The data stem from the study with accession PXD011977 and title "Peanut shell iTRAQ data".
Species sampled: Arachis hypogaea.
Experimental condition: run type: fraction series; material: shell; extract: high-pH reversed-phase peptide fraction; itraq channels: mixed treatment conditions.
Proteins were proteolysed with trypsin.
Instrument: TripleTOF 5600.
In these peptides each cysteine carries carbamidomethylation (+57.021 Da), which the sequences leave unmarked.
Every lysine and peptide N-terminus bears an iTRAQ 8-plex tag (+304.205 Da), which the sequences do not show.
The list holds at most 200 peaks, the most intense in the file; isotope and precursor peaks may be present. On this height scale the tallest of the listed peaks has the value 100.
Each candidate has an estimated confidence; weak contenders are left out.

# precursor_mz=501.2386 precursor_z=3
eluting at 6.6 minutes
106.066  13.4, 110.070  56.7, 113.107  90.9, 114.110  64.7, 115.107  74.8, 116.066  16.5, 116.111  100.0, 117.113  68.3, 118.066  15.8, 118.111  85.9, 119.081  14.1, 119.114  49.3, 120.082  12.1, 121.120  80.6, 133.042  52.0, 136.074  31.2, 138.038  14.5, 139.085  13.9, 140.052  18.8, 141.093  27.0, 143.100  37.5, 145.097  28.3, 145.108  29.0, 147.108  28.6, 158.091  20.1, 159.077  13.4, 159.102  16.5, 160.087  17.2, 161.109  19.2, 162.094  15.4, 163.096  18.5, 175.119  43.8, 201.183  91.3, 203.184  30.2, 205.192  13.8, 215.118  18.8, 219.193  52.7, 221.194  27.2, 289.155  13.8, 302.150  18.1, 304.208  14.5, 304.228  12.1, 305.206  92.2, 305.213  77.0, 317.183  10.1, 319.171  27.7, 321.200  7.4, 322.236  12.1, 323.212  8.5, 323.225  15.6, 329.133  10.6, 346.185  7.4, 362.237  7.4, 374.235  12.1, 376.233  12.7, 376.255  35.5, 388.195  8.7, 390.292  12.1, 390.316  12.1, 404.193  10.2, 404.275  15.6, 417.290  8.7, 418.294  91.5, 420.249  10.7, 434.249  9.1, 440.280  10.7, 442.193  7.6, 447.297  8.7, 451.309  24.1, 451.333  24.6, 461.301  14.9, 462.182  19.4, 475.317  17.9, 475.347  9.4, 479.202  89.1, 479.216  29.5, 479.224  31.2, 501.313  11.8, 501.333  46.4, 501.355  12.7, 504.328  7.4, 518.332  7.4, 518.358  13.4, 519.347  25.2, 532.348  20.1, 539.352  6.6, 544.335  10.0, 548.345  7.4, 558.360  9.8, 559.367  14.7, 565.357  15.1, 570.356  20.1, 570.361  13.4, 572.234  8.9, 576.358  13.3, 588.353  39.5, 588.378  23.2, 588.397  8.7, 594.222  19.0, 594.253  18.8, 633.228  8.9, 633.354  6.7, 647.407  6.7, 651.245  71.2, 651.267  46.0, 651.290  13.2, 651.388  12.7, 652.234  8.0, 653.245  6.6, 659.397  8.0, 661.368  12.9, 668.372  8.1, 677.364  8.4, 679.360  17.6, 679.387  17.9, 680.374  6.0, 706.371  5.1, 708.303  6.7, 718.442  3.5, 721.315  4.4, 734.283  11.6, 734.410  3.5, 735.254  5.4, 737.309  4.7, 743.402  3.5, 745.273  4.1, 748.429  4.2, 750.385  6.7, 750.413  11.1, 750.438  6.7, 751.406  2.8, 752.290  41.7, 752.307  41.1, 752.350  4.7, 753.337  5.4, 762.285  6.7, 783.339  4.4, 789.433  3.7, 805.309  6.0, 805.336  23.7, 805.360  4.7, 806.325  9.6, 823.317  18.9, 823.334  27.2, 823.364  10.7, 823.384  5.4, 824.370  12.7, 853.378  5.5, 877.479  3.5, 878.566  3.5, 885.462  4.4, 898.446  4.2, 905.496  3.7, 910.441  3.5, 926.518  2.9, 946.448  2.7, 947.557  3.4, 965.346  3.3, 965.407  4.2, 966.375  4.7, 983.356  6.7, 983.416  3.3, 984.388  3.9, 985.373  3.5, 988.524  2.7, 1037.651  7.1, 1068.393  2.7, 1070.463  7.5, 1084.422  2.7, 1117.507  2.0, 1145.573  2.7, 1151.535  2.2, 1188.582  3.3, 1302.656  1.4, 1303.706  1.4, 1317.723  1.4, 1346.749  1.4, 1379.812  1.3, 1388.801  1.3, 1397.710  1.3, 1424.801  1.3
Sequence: LTCATGDCSGR
Estimated confidence: 99%
Mods: only the fixed ones
Molecular formula: C51[13C]7H100N19[15N]O22S2
Calculated mass: 1500.6968 Da
Precursor mass error: -1.9 ppm
Explained intensity: 41%
Bond coverage: 9 of 10
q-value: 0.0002
Measured neutral mass: 1500.694 Da
Ions assigned:
mz,ion
113.107,reporter ion
114.110,reporter ion
115.107,reporter ion
116.111,reporter ion
117.113,reporter ion
118.111,reporter ion
119.114,reporter ion
121.120,reporter ion
133.042,Imm-C(cam)
158.091,y1-NH3
160.087,y3++
175.119,y1
302.150,y3-NH3
305.213,tag ion
319.171,y3
418.294,b1
462.182,y4-NH3
479.202,y4
519.347,b2
594.222,y5
633.228,y6-H2O
651.245,y6
651.388,a3
661.368,b3-H2O
679.387,b3
734.283,y7-H2O
750.413,b4
752.307,y7
805.336,y8-H2O
806.325,y8-NH3
823.334,y8
965.346,y9-H2O
983.356,y9
1084.422,y10